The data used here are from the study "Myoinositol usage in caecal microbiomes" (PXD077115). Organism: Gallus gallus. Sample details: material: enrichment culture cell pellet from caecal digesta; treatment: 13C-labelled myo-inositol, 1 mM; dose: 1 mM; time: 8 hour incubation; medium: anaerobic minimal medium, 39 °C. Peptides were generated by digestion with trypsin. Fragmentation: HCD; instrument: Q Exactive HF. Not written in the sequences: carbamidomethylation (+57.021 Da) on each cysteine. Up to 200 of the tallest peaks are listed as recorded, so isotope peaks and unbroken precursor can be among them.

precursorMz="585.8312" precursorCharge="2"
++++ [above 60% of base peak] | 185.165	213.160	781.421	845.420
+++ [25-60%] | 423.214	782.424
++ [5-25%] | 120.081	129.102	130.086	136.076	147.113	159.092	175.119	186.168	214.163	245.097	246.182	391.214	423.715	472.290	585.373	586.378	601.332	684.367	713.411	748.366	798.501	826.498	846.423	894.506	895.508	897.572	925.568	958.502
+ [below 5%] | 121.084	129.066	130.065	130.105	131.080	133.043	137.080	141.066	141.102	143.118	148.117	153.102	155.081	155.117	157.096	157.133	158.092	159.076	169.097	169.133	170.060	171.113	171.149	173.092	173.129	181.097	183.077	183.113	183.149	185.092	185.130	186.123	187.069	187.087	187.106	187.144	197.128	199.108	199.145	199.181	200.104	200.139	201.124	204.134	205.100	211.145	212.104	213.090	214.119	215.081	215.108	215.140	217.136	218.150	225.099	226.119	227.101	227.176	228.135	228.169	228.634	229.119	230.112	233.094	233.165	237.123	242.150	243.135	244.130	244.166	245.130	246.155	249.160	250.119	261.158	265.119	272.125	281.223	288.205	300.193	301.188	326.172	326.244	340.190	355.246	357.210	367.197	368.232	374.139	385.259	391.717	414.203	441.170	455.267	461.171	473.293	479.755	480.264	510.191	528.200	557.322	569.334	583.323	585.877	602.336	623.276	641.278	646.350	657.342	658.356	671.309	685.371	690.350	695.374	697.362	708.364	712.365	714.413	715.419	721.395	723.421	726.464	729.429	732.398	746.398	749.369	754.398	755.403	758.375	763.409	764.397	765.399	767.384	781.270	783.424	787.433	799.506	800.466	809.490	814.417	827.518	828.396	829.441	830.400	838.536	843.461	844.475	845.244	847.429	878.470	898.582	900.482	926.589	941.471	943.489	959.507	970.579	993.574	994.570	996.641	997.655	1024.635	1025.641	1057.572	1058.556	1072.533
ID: IVIPM[+15.9949]ESPIR
Match confidence: secure, 99%
Calculated monoisotopic mass: 1169.6478 Da
Precursor mass error: +0.0 ppm
Backbone bonds with an ion: 9 of 9
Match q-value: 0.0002
Marked peaks: internal SP-28 (157.096); y1-17 (158.092); y1 (175.119); internal IP-28 (183.149); internal SP (185.092); a2 (185.165); a2 isotope (186.168); internal IP (211.145); b2 (213.160); b2 isotope (214.163); internal PM[+15.9949] (245.097); y2 (288.205); b3 (326.244); y3-17 (368.232); internal PM[+15.9949]E (374.139); y3 (385.259); y7-64^2+ (391.214); y7-64^2+ isotope (391.717); y7-18^2+ (414.203); y7^2+ (423.214); y7^2+ isotope (423.715); y4-17 (455.267); internal PM[+15.9949]ES (461.171); y4 (472.290); y4 isotope (473.293); y8^2+ (479.755); y5-18 (583.323); y5 (601.332); y5 isotope (602.336); internal PM[+15.9949]ESPI (671.309); y6-64 (684.367); y6-64 isotope (685.371); y6 (748.366); y6 isotope (749.369); y7-64 (781.421); y7-64 isotope (782.424); y7-64 2nd isotope (783.424); y7-17 (828.396); y7 (845.420); y7 isotope (846.423); y7 2nd isotope (847.429); y8-64 (894.506); y8-64 isotope (895.508); y8-17 (941.471); y8 (958.502); y8 isotope (959.507); y9-64 (993.574); y9-64 isotope (994.570); y9 (1057.572)